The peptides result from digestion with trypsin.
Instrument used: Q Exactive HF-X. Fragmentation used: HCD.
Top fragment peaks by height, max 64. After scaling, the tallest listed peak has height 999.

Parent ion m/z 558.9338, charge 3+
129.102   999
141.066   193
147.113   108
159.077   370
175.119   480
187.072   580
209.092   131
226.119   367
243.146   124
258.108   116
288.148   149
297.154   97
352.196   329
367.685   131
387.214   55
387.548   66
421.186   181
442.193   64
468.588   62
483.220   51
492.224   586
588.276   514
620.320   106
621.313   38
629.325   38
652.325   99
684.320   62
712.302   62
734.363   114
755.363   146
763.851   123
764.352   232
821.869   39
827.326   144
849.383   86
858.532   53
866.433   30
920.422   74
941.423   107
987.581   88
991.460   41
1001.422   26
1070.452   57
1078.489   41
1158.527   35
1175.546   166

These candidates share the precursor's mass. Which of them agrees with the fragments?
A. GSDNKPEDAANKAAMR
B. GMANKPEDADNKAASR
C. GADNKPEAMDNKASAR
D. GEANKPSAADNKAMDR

Candidate D.

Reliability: 0.99
Peak identities: 175.12 (y1), 421.19 (y3), 492.22 (y4), 620.32 (y5), 734.36 (y6), 367.69 (y6(2+)), 849.38 (y7), 920.42 (y8), 991.46 (y9), 1078.49 (y10), 1175.55 (y11), 588.28 (y11(2+)), 652.33 (y12(2+)), 187.07 (b2), 258.11 (b3), 684.32 (b7), 755.36 (b8), 941.42 (b10), 1158.53 (y11-NH3), 483.22 (b5-NH3), 159.08 (a2), 243.15 (internal NK), 442.19 (internal PSAAD)